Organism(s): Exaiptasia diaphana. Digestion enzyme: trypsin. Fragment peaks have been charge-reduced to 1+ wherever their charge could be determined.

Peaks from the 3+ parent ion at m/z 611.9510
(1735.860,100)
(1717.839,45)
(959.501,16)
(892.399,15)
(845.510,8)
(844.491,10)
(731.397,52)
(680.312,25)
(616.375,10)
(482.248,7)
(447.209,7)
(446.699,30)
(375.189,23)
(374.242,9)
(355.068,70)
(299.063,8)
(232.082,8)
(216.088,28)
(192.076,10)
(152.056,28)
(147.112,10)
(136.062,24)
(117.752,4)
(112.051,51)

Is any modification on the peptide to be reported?
Modified: yes (phosphorylation on S7).

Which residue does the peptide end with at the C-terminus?
Lysine, K.

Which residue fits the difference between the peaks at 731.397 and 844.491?
gap=113.094; residue=leucine or isoleucine (L/I); residue mass=113.084

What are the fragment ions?
147.112: y1 +K; 374.242: y3 +NI; 616.375: y5 +EI; 731.397: y6 +D; 844.491: y7 +L; 959.501: y8 +D; 482.248: b5; 680.312: b7-H3PO4; 892.399: b9-H3PO4; 446.699: b9-H3PO4^2

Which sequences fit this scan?
* RGPGNES[+79.9663]PDLDEINIK | 0.99

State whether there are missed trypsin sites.
Yes: after R1 (1 in all).

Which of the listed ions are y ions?
y1, y3, y5, y6, y7 and y8.

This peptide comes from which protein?
RNA helicase (A0A913XL76), residues 306 to 321.

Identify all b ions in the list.
b5.